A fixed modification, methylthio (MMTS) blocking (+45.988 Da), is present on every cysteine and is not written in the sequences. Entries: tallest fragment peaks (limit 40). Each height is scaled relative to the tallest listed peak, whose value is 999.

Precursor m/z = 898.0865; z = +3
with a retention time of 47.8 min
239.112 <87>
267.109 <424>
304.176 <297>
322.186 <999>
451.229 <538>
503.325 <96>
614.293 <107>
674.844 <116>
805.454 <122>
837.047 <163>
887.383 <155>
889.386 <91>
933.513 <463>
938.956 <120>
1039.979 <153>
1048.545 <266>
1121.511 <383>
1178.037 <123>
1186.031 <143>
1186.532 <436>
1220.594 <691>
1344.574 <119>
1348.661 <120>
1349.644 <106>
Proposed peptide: ALHEYSDAVNEDKGDDQSNTSLKR (probable, 90%)
Modified residues: none; Chemical formula: C110H174N34O45; Theoretical neutral mass: 2691.2372 Da; Precursor mass error: +0.2 ppm; Organism: Saccharomyces cerevisiae; Order taken from the database: A1-H3, S6-D7, V9-D12, G14-D15, S18-T20, S21-R24
Fragment assignments:
239.112 → internal HE-CO
267.109 → internal HE
304.176 → b3-H2O
322.186 → b3
451.229 → b4
503.325 → y4
614.293 → b5
674.844 → y12++
805.454 → y7
887.383 → b8
933.513 → y8
938.956 → y17++
1039.979 → y19++
1048.545 → y9
1121.511 → y20++
1186.031 → y21++
1186.532 → b22-H2O++
1220.594 → y11
1344.574 → b12
1348.661 → y12

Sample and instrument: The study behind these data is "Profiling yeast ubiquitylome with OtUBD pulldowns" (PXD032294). Biological source: Saccharomyces cerevisiae. Experimental condition: material: whole cell lysate, affinity pulldown eluate; medium: YPD; time: mid-exponential phase. Digested with trypsin. Mass spectrometer used: Q Exactive.